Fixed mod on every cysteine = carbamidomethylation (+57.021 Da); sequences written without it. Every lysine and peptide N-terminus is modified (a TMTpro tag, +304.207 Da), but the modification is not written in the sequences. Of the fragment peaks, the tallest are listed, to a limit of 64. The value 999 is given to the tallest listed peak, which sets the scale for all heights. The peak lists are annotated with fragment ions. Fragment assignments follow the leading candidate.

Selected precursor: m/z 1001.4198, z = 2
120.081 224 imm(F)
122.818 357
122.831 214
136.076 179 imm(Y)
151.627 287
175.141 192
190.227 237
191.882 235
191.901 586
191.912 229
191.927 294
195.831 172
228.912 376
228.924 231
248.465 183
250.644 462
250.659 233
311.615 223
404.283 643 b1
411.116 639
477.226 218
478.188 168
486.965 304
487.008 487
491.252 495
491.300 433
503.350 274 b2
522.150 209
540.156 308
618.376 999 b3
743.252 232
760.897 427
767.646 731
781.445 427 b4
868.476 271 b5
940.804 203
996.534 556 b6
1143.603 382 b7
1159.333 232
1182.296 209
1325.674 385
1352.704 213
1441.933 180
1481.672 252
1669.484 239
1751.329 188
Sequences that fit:
1) VVDYSQFQES[+79.9663]DDAD (99%)
Mods: phosphorylation on S10; Monoisotopic mass: 2000.8213 Da; Mass error: +1.9 ppm; Intensity explained: 26%; Bonds covered: 7 of 13; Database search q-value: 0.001; From protein: Nuclear ubiquitous casein and cyclin-dependent kinase substrate 1 (Nucks1, Q80XU3); Protein positions: 10-23; Protein's organism: Mus musculus; Measured neutral mass: 2000.825 Da; Residues the ladder does not order: Q8-D14

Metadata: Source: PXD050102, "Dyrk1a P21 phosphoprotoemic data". Taxonomy: Mus musculus. Experimental condition: material: whole brain; time: postnatal day 21; extract: phosphopeptide immunoaffinity enrichment. Digestion: trypsin. The instrument in this experiment was Orbitrap Fusion; ions were fragmented by HCD.